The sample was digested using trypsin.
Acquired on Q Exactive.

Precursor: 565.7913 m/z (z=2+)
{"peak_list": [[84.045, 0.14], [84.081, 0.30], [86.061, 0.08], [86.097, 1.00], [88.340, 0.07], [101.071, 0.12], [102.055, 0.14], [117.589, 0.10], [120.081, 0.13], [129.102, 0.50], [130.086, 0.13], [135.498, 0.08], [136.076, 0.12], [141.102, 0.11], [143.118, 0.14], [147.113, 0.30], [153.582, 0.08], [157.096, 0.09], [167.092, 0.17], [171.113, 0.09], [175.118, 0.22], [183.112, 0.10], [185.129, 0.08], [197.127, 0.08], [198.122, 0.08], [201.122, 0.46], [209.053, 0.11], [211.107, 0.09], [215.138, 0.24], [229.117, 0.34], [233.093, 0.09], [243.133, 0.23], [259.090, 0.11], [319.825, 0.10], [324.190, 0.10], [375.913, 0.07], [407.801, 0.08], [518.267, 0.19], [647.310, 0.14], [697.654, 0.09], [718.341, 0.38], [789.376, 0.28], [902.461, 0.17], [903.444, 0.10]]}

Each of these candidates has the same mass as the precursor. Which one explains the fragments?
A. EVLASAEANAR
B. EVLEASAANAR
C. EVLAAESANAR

The answer is EVLAAESANAR, option C. Matched b and y fragment ions: 5 for A, 4 for B and 7 for C.

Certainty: 0.99
Explained peaks: 175.118 is y1, 518.267 is y5, 647.310 is y6, 718.341 is y7, 789.376 is y8, 902.461 is y9, 229.117 is b2, 211.107 is b2-H2O, 324.190 is b3-H2O, 102.055 is a1, 201.122 is a2, 185.129 is int. LA, 84.045 is E-H2O immonium, 86.097 is L/I immonium